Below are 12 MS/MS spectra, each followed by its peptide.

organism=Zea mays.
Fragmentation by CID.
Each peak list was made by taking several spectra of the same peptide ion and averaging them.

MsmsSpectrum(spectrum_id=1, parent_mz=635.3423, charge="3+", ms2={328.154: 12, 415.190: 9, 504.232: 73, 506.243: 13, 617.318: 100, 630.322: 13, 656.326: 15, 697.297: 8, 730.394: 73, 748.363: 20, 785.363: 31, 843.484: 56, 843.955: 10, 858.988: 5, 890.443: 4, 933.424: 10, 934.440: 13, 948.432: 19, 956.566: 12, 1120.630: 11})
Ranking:
  AQQTNLEYLLLLDVDR - firm, 99%
Modified residues: none | Residues whose order the peaks leave open: A1-Q3, T4-L6, D13-R16
Fragment annotation:
* 328.15 = b3+
* 504.23 = y4+
* 617.32 = y5+
* 656.33 = b6+
* 730.39 = y6+
* 785.36 = b7+
* 843.48 = y7+
* 843.96 = y14-H2O++
* 948.43 = b8+
* 956.57 = y8+

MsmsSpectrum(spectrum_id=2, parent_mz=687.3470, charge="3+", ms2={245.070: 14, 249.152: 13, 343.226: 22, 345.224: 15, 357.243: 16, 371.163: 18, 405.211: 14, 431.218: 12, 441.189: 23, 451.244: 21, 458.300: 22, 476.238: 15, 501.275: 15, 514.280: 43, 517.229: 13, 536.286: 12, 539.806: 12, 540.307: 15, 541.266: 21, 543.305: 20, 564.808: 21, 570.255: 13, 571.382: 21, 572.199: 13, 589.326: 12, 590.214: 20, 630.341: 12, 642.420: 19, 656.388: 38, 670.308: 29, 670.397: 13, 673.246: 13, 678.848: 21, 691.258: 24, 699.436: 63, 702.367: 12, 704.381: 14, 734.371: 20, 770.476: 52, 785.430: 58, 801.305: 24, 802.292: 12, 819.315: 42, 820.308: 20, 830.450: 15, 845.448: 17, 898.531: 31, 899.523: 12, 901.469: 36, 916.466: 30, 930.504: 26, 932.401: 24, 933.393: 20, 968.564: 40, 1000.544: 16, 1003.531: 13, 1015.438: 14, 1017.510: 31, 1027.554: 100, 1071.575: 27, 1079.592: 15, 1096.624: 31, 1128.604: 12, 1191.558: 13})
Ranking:
  ATAC[Carbamidomethyl]DATQLTPC[Carbamidomethyl]AGAIIIGR - firm, 99%
Modified residues: carbamidomethylation on C4 and carbamidomethylation on C12 | Residues whose order the peaks leave open: A1-A6, I18-R20
Fragment annotation:
* 345.22 = y3+
* 458.30 = y4+
* 514.28 = y10++
* 564.81 = y11++
* 570.26 = internal PC[Carbamidomethyl]AGAI
* 571.38 = y5+
* 572.20 = b6-H2O+
* 590.21 = b6+
* 642.42 = y6+
* 673.25 = b7-H2O+
* 691.26 = b7+
* 699.44 = y7+
* 770.48 = y8+
* 801.31 = b8-H2O+
* 802.29 = b8-NH3+
* 819.32 = b8+
* 820.31 = b8+ isotope
* 930.50 = y9+
* 932.40 = b9+
* 933.39 = b9+ isotope
* 1015.44 = b10-H2O+
* 1027.55 = y10+
* 1128.60 = y11+

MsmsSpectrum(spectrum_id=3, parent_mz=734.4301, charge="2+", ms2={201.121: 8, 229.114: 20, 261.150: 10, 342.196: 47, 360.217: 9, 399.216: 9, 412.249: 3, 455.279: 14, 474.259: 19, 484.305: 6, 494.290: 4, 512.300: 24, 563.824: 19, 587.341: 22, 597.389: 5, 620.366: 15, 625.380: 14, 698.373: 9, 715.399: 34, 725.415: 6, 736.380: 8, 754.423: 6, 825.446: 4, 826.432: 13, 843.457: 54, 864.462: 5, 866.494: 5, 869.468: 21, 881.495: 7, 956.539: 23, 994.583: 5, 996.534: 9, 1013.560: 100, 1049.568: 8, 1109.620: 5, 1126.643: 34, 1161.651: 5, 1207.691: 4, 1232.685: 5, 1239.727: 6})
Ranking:
  DLLLGLQQLNVGGK - firm, 99%
Modified residues: none | Residues whose order the peaks leave open: D1-L2, G12-K14
Fragment annotation:
* 201.12 = a2+
* 229.11 = b2+
* 261.15 = y3+
* 342.20 = b3+
* 360.22 = y4+
* 412.25 = internal LGLQ
* 455.28 = b4+
* 474.26 = y5+
* 484.31 = a5+
* 494.29 = b5-H2O+
* 512.30 = b5+
* 563.82 = y11++
* 587.34 = y6+
* 597.39 = a6+
* 620.37 = y12++
* 625.38 = b6+
* 698.37 = y7-NH3+
* 715.40 = y7+
* 725.42 = prec-H2O++
* 826.43 = y8-NH3+
* 843.46 = y8+
* 864.46 = b8-NH3+
* 881.50 = b8+
* 956.54 = y9+
* 994.58 = b9+
* 996.53 = y10-NH3+
* 1013.56 = y10+
* 1109.62 = y11-NH3+
* 1126.64 = y11+
* 1207.69 = b11+
* 1239.73 = y12+

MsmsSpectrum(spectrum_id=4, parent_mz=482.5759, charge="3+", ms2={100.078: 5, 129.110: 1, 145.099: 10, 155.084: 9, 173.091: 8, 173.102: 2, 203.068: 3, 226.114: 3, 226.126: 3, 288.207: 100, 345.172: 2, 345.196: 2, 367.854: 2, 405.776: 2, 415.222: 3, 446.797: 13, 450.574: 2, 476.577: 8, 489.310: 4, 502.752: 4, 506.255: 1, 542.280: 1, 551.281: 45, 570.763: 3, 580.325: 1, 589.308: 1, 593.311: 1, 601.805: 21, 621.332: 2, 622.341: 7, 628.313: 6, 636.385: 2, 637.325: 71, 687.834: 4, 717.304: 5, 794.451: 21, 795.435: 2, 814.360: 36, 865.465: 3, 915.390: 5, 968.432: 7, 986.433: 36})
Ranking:
  ATATPSGDRWDIR - firm, 99%
Modified residues: none | Residues whose order the peaks leave open: S6-R9, W10-D11, I12-R13
Fragment annotation:
* 145.10 = a2+
* 155.08 = b2-H2O+
* 173.09 = b2+
* 226.11 = b3-H2O+
* 288.21 = y2+
* 345.17 = b4+
* 476.58 = prec-H2O+++
* 502.75 = y8++
* 542.28 = y9-H2O++
* 551.28 = y9++
* 570.76 = b11-H2O++
* 589.31 = y4+
* 593.31 = y10-NH3++
* 601.81 = y10++
* 628.31 = y11-H2O++
* 637.33 = y11++
* 687.83 = y12++

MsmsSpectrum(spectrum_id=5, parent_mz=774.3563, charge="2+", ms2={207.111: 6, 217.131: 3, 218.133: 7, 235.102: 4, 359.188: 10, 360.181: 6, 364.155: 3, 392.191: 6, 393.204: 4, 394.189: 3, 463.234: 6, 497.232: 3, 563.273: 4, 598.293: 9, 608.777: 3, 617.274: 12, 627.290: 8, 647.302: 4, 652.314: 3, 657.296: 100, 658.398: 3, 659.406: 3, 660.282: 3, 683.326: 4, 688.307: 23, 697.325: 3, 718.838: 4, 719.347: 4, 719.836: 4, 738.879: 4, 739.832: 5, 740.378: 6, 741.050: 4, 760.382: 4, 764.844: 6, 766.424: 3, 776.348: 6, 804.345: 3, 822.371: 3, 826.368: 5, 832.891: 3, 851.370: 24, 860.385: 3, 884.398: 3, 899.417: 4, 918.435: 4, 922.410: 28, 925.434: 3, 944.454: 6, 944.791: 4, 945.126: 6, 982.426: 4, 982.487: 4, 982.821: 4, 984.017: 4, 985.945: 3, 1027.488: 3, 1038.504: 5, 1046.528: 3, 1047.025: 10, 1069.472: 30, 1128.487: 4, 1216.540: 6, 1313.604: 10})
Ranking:
  AYPFFAYAEEPDK - firm, 99%
Modified residues: none | Residues whose order the peaks leave open: A1-Y2, P11-K13
Fragment annotation:
* 207.11 = a2+
* 235.10 = b2+
* 359.19 = y3+
* 392.19 = internal PFF
* 463.23 = internal PFFA
* 608.78 = y10++
* 617.27 = y5+
* 657.30 = y11++
* 688.31 = y6+
* 697.33 = b6+
* 851.37 = y7+
* 860.39 = b7+
* 922.41 = y8+
* 1069.47 = y9+
* 1216.54 = y10+
* 1313.60 = y11+

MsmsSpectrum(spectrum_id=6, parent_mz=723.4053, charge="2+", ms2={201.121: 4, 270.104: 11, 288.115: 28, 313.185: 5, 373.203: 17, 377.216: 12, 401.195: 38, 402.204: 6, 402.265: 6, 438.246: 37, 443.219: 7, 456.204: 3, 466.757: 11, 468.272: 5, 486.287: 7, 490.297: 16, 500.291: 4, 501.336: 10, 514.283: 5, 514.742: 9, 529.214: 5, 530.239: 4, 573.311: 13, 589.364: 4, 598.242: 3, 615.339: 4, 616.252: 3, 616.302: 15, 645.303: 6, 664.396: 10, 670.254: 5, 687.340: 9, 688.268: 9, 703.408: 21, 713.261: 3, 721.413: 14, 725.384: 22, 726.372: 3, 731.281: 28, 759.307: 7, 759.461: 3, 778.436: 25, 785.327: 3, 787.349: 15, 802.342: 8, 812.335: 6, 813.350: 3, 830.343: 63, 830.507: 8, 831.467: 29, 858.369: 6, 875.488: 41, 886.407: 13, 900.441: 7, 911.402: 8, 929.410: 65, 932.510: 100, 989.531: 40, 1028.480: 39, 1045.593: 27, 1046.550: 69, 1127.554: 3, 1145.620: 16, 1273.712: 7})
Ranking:
  ATDLITQNVIMVK - firm, 99%
Modified residues: none | Residues whose order the peaks leave open: A1-T2, M11-K13
Fragment annotation:
* 270.10 = b3-H2O+
* 288.12 = b3+
* 373.20 = a4+
* 377.22 = y3+
* 401.20 = b4+
* 402.20 = b4+ isotope
* 443.22 = internal TQNV
* 466.76 = y8++
* 486.29 = a5+
* 490.30 = y4+
* 514.28 = b5+
* 589.36 = y5+
* 615.34 = b6+
* 703.41 = y6+
* 725.38 = b7-H2O+
* 726.37 = b7-NH3+
* 831.47 = y7+
* 932.51 = y8+
* 1045.59 = y9+
* 1273.71 = y11+

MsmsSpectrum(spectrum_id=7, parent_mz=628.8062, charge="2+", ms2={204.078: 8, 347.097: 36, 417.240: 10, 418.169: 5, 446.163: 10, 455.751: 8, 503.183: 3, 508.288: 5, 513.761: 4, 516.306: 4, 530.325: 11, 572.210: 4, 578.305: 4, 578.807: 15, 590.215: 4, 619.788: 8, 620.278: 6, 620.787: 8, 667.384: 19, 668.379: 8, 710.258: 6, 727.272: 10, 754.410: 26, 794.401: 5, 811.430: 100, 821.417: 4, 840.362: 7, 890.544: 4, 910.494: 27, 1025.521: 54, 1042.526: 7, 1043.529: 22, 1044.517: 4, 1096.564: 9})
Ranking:
  C[Carbamidomethyl]ADVGSHLLER - firm, 99%
Modified residues: carbamidomethylation on C1 | Residues whose order the peaks leave open: L9-R11
Fragment annotation:
* 204.08 = a2+
* 347.10 = b3+
* 417.24 = y3+
* 418.17 = a4+
* 446.16 = b4+
* 455.75 = y8++
* 503.18 = b5+
* 530.33 = y4+
* 572.21 = b6-H2O+
* 590.22 = b6+
* 619.79 = prec-H2O++
* 620.28 = prec-NH3++
* 620.79 = prec-NH3++ isotope
* 667.38 = y5+
* 668.38 = y5+ isotope
* 727.27 = b7+
* 754.41 = y6+
* 794.40 = y7-NH3+
* 811.43 = y7+
* 840.36 = b8+
* 910.49 = y8+
* 1025.52 = y9+
* 1096.56 = y10+

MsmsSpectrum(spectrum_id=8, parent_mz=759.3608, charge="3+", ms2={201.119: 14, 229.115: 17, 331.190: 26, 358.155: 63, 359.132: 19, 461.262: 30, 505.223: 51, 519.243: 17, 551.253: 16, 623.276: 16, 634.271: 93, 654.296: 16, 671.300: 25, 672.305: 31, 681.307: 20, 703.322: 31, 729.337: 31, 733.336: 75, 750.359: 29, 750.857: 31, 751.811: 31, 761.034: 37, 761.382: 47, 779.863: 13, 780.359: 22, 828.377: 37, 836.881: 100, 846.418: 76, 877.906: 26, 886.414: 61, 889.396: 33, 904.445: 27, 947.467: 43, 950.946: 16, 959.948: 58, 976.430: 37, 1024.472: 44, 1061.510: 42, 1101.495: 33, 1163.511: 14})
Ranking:
  DLEFVNTVQEGSEETHSQVK - good, 90%
Modified residues: none | Residues whose order the peaks leave open: D1-L2, V8-E10, G11-H16, S17-K20
Fragment annotation:
* 201.12 = a2+
* 229.12 = b2+
* 358.16 = b3+
* 461.26 = y4+
* 505.22 = b4+
* 551.25 = y10++
* 671.30 = y12-NH3++
* 729.34 = y13++
* 779.86 = y14++
* 780.36 = y14++ isotope
* 828.38 = y15-NH3++
* 836.88 = y15++
* 877.91 = y16-NH3++
* 886.41 = y16++
* 950.95 = y17-H2O++
* 959.95 = y17++
* 1024.47 = y18++
* 1101.50 = y10+

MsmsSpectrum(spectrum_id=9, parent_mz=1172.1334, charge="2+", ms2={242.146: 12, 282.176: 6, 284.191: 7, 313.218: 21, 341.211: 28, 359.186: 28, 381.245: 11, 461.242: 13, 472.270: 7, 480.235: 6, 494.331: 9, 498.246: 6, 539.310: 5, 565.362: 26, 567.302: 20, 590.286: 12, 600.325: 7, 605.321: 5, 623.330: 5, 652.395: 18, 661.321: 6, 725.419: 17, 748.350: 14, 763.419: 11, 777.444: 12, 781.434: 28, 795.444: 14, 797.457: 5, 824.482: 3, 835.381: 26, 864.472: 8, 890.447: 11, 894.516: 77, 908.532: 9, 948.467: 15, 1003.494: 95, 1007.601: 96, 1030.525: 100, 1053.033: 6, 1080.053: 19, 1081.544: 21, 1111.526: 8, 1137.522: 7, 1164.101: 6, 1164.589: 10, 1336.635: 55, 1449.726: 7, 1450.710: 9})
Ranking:
  AIVPIASELLPQYLSSAEWQK - firm, 99%
Modified residues: none | Residues whose order the peaks leave open: A1-I2, P11-Q12, W19-K21
Fragment annotation:
* 282.18 = internal PIA
* 284.19 = b3+
* 359.19 = internal LSSA
* 381.25 = b4+
* 461.24 = y3+
* 494.33 = b5+
* 498.25 = internal PIASE
* 565.36 = b6+
* 590.29 = y4+
* 652.40 = b7+
* 661.32 = y5+
* 748.35 = y6+
* 763.42 = b8-H2O+
* 781.43 = b8+
* 835.38 = y7+
* 894.52 = b9+
* 948.47 = y8+
* 1007.60 = b10+
* 1030.53 = y18++
* 1080.05 = y19++
* 1111.53 = y9+
* 1336.64 = y11+
* 1449.73 = y12+
* 1450.71 = y12+ isotope

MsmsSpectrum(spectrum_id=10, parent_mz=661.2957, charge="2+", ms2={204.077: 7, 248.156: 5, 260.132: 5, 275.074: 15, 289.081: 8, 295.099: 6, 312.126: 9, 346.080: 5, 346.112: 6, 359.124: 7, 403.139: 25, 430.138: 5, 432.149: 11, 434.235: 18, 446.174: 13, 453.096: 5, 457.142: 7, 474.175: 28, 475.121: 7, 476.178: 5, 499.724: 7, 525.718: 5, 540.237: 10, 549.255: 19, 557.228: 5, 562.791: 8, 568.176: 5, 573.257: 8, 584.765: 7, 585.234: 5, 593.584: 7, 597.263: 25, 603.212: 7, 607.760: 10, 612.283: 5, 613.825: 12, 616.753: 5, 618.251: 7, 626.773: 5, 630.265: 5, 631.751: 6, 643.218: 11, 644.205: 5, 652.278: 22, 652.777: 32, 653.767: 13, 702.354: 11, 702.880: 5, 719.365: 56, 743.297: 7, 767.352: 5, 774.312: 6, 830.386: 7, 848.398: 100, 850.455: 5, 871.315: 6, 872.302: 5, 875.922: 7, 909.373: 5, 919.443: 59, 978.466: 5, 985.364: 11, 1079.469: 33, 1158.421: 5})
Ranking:
  AGNC[Carbamidomethyl]AEGLDWTK - firm, 99%
Modified residues: carbamidomethylation on C4 | Residues whose order the peaks leave open: A1-G2, G7-L8, T11-K12
Fragment annotation:
* 248.16 = y2+
* 275.07 = internal NC[Carbamidomethyl]
* 346.11 = internal NC[Carbamidomethyl]A
* 403.14 = b4+
* 434.24 = y3+
* 446.17 = a5+
* 457.14 = b5-NH3+
* 474.18 = b5+
* 540.24 = y9++
* 549.26 = y4+
* 597.26 = y10++
* 603.21 = b6+
* 616.75 = y11-H2O++
* 643.22 = b7-NH3+
* 652.28 = prec-H2O++
* 652.78 = prec-NH3++
* 702.35 = y6-NH3+
* 719.37 = y6+
* 830.39 = y7-H2O+
* 848.40 = y7+
* 871.32 = b9-NH3+
* 919.44 = y8+
* 1079.47 = y9+
* 1158.42 = b11-NH3+

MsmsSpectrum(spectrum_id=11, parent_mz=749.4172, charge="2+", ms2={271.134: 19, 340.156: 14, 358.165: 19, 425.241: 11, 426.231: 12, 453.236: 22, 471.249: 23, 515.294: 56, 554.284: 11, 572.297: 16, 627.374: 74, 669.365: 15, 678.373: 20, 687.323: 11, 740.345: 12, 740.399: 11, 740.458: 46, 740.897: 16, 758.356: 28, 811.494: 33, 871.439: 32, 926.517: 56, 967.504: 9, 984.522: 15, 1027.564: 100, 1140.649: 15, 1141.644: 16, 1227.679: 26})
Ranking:
  AAQSLTDAIIPAAQK - firm, 99%
Modified residues: none | Residues whose order the peaks leave open: P11-K15
Fragment annotation:
* 271.13 = b3+
* 340.16 = b4-H2O+
* 358.17 = b4+
* 453.24 = b5-H2O+
* 471.25 = b5+
* 554.28 = b6-H2O+
* 572.30 = b6+
* 627.37 = y6+
* 669.37 = y13-H2O++
* 678.37 = y13++
* 687.32 = b7+
* 740.35 = b8-H2O+
* 740.40 = prec-H2O++
* 740.46 = y7+
* 740.90 = prec-NH3++
* 758.36 = b8+
* 811.49 = y8+
* 871.44 = b9+
* 926.52 = y9+
* 967.50 = b10-NH3+
* 984.52 = b10+
* 1027.56 = y10+
* 1140.65 = y11+
* 1141.64 = y11+ isotope
* 1227.68 = y12+

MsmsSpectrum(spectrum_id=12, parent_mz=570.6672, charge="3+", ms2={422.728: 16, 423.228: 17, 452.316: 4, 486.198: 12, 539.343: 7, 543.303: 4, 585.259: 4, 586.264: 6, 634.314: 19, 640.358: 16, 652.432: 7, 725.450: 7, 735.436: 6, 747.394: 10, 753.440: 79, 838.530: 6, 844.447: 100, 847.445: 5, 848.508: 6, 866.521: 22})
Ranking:
  DVSKPLIIPIC[Carbamidomethyl]DVIK - good, 90%
Modified residues: carbamidomethylation on C11 | Residues whose order the peaks leave open: D1-L6, C11-K15
Fragment annotation:
* 422.73 = y7++
* 423.23 = y7++ isotope
* 452.32 = internal KPLI
* 486.20 = internal PIC[Carbamidomethyl]D
* 585.26 = internal PIC[Carbamidomethyl]DV
* 634.31 = y5+
* 640.36 = b6+
* 725.45 = a7+
* 735.44 = b7-H2O+
* 747.39 = y6+
* 753.44 = b7+
* 838.53 = a8+
* 844.45 = y7+
* 848.51 = b8-H2O+
* 866.52 = b8+